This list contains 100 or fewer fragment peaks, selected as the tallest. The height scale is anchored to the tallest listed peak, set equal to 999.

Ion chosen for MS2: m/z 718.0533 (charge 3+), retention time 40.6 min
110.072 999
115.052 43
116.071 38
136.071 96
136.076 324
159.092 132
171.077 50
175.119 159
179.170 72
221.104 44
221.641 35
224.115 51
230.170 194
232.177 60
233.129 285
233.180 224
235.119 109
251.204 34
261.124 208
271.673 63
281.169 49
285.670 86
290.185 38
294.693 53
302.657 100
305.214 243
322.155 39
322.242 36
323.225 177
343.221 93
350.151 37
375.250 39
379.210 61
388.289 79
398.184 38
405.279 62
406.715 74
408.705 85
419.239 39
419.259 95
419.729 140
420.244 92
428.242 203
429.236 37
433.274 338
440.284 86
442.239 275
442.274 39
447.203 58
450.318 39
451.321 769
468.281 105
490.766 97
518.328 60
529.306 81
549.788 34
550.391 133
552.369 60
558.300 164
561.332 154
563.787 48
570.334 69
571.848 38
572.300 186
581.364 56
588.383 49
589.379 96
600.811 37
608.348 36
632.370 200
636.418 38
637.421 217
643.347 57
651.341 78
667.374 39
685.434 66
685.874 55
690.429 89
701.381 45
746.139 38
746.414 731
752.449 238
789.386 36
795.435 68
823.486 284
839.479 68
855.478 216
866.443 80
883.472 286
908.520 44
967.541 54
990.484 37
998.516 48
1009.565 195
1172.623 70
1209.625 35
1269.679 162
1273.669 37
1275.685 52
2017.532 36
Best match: [TMTpro]-QQANHPYWADSVK[TMTpro]
Chance of being right: 99%
Chemical formula: C85[13C]14H148N22[15N]4O27; Theoretical neutral mass: 2151.1358 Da; Precursor mass error: +1.0 ppm; Intensity explained: 60%; Cleavages seen: 12 of 12; Source protein: DNA topoisomerase 3-beta-1 (Top3b, Q9Z321); Position in protein: 356-368; Species: Mus musculus; Observed mass: 2151.138 Da; Order not shown by the fragments: none
Identified fragments:
* 110.072 = Imm-H
* 136.076 = Imm-Y
* 159.092 = Imm-W
* 233.129 = PY-28 internal
* 235.119 = HP internal
* 261.124 = PY internal
* 305.214 = tag ion
* 322.155 = YW-28 internal
* 350.151 = YW internal
* 398.184 = HPY internal
* 405.279 = a1
* 433.274 = b1
* 442.239 = b5^2+
* 447.203 = PYW internal
* 451.321 = y1
* 490.766 = b6^2+
* 550.391 = y2
* 561.332 = b2
* 563.787 = b7-17^2+
* 572.300 = b7^2+
* 632.370 = b3
* 637.421 = y3
* 746.414 = b4
* 752.449 = y4
* 823.486 = y5
* 855.478 = a5
* 866.443 = b5-17
* 883.472 = b5
* 1009.565 = y6
* 1172.623 = y7
* 1269.679 = y8

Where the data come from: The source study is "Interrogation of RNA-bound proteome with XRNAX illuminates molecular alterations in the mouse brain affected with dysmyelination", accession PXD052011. Sample origin: Mus musculus. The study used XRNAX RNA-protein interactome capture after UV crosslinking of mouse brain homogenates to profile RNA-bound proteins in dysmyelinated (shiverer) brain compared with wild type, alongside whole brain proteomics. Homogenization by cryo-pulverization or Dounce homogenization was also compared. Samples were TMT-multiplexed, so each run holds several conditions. Sample conditions: material: whole brain. The protease here was trypsin. MS2 spectra: HCD, acquired on Q Exactive HF-X.